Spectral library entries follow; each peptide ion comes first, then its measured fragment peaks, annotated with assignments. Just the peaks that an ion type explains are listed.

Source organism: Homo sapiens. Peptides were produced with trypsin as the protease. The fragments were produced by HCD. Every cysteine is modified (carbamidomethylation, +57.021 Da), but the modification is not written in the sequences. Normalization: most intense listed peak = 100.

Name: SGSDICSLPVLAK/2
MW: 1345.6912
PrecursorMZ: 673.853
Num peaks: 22
145.060 15 b2
147.113 17 y1
169.133 4 internal PV-CO
197.128 5 internal PV
201.123 26 y2-NH3
214.082 8 b3-H2O
218.150 11 y2
232.092 10 b3
310.212 8 internal LPV
329.109 17 b4-H2O
331.232 16 y3
347.119 45 b4
361.154 4 internal ICS
432.209 22 a5
442.190 5 b5-H2O
460.205 10 b5
527.353 54 y5
640.440 13 y6
727.471 40 y7
887.500 100 y8
1000.585 16 y9
1115.613 13 y10
Reliability: 0.99

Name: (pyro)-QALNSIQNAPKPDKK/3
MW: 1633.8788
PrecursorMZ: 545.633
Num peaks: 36
129.102 73 y1-H2O
130.086 10 y1-NH3
147.113 44 y1
155.081 38 a2
173.128 85 internal SI-CO
183.076 10 b2
183.112 23 internal SI-H2O
200.139 20 internal LN-CO
201.122 31 internal SI
202.084 9 internal NS
226.154 27 internal PK
228.133 51 internal LN
243.109 11 internal QN
268.165 17 a3
275.207 73 y2
296.160 27 b3
315.167 10 internal LNS
341.181 17 internal KPD
383.228 20 y7-H2O++
479.223 27 b5-H2O
487.285 42 y4
497.237 23 b5
504.286 32 y9-H2O++
504.778 59 y9-NH3++
513.289 69 y9++
569.833 38 y10++
604.341 17 y11-H2O++
604.828 21 y11-NH3++
613.348 85 y11++
661.364 25 y12-H2O++
661.859 100 y12-NH3++
670.370 82 y12++
712.433 62 y6
718.389 30 y13-NH3++
783.472 20 y7
897.518 25 y8
Reliability: 0.99

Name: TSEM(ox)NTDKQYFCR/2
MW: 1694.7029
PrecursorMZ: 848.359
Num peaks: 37
161.092 12 a2
171.076 17 b2-H2O
175.119 24 y1
189.087 17 b2
199.071 4 internal SE-H2O
217.081 4 internal SE
262.086 6 internal M(ox)N
277.085 6 internal EM(ox)
300.119 28 b3-H2O
318.128 16 b3
335.149 25 y2
465.161 5 b4
482.218 33 y3
616.281 8 y9++
645.282 56 y4
657.798 25 y10-CH4SO++
681.282 4 b11++
689.798 12 y10++
722.319 18 y11-CH4SO++
745.314 5 y11-H2O++
754.317 10 y11++
756.316 8 y5-NH3
765.838 16 y12-CH4SO++
773.340 48 y5
797.835 8 y12++
816.359 100 precursor-CH4SO++
839.351 7 precursor-H2O++
839.850 11 precursor-NH3++
901.435 55 y6
987.435 5 b9-CH4SO
1016.463 38 y7
1117.509 29 y8
1214.527 13 y9-NH3
1231.553 33 y9
1297.562 6 b11-CH4SO
1314.588 14 y10-CH4SO
1443.637 5 y11-CH4SO
Reliability: 0.99